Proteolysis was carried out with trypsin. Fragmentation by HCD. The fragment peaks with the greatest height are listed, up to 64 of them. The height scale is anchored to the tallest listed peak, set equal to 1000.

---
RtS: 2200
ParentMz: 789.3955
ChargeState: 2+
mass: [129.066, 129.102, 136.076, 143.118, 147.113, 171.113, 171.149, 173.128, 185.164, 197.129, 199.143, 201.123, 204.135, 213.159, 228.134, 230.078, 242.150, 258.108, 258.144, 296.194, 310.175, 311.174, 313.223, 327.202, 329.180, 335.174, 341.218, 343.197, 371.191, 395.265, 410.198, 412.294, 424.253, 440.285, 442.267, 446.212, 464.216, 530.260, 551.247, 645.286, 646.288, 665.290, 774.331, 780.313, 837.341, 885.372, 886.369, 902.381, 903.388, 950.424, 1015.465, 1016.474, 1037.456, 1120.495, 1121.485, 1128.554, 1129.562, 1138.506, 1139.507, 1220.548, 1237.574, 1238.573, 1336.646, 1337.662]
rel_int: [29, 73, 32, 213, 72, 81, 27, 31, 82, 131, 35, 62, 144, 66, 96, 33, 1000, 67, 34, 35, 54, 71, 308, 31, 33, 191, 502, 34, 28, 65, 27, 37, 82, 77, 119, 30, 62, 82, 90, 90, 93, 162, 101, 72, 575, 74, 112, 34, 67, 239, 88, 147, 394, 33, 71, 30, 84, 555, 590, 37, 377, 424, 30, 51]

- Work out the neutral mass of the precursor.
  1576.776 Da, calculated as (m/z − 1.00728) × 2.

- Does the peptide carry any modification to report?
  No modification to report.

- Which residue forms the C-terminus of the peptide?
  Lysine [K].

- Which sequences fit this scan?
  GALVVTSIGDNSEMGK, 99%

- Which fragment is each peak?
  147.113 (y1), 204.135 (y2), 335.174 (y3), 464.216 (y4), 551.247 (y5), 665.290 (y6), 780.313 (y7), 837.341 (y8), 950.424 (y9), 1037.456 (y10), 1138.506 (y11), 1237.574 (y12), 1336.646 (y13), 129.066 (b2), 242.150 (b3), 341.218 (b4), 440.285 (b5), 129.102 (y1-18), 446.212 (y4-18), 1120.495 (y11-18), 1121.485 (y11-17), 1220.548 (y12-17), 313.223 (a4), 412.294 (a5), 143.118 (internal-IG-28), 171.113 (internal-IG), 171.149 (internal-VV-28), 173.128 (internal-VT-28), 185.164 (internal-LV-28), 199.143 (internal-VV), 201.123 (internal-VT), 213.159 (internal-LV), 230.078 (internal-DN), 258.144 (internal-SIG), 1139.507 (y11 isotope), 1238.573 (y12 isotope)

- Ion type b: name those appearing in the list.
  b2, b3, b4 and b5.

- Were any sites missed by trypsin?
  No site was missed.

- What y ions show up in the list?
  y1, y2, y3, y4, y5, y6, y7, y8, y9, y10, y11, y12 and y13.